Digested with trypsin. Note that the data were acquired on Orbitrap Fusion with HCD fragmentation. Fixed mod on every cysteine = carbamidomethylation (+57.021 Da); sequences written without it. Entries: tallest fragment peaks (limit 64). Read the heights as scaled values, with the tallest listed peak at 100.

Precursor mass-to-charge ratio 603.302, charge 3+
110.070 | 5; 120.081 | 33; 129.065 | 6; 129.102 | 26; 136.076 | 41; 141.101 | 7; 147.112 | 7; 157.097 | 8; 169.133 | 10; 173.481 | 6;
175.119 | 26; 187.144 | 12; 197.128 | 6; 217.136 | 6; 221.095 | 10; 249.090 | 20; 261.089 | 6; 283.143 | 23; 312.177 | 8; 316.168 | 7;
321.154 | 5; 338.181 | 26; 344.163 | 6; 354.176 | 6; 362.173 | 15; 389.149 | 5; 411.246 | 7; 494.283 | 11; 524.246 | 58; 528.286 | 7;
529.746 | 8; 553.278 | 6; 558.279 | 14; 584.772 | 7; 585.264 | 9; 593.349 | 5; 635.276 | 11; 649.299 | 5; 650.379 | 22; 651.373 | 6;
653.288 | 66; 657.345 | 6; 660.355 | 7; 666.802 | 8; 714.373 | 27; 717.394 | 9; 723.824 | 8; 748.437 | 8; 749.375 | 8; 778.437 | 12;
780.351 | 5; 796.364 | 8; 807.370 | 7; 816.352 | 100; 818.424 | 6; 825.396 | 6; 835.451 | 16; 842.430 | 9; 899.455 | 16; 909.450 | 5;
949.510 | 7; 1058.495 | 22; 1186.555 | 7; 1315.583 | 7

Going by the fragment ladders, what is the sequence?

The 3+ precursor at m/z 603.302 corresponds to a neutral mass of 1806.884 Da.

The y series goes from the C-terminus, and its starting value is water plus a proton (19.018):
y1 175.119: +156.101 = R
y2 312.177: +137.058 = H
y3 411.246: +99.069 = V
y4 558.279: +147.033 = M(+15.99)
y5 657.345: +99.066 = V
y6 714.373: +57.028 = G
y7 842.430: +128.057 = Q
y8 899.455: +57.025 = G
The whole peptide (MH+) lies 908.44 above the last y ion, matching an open gap

The b series is read from the N-terminus and starts from a proton (1.007):
b 553.278: +552.271 = an open gap
b 796.364: +243.086 = maybe D + Q, or E + N, or G + W; order not shown
b 909.450: +113.086 = L/I

The steps fix [552.271 Da][243.086 Da]LGQGVM[Oxidation]VHR, where a mass stands for residues that they leave open. Mass does not tell L from I, so L stands for either.

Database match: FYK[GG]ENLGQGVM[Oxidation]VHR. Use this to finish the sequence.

FYK[GG] accounts for the 552.271 gap (calc. 552.270).
EN accounts for the 243.086 gap (calc. 243.086).
The peptide's calculated mass is 1806.884 Da.

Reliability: 0.99
Peak annotations:
| m/z | ion |
|---|---|
| 110.070 | imm. H |
| 120.081 | imm. F |
| 136.076 | imm. Y |
| 175.119 | y1 |
| 283.143 | a2 |
| 312.177 | y2 |
| 411.246 | y3 |
| 494.283 | y4-CH4SO |
| 553.278 | b3 |
| 558.279 | y4 |
| 593.349 | y5-CH4SO |
| 649.299 | int. YK[GG]EN |
| 657.345 | y5 |
| 714.373 | y6 |
| 749.375 | y12(2+) |
| 778.437 | y7-CH4SO |
| 796.364 | b5 |
| 825.396 | y7-NH3 |
| 835.451 | y8-CH4SO |
| 842.430 | y7 |
| 899.455 | y8 |
| 909.450 | b6 |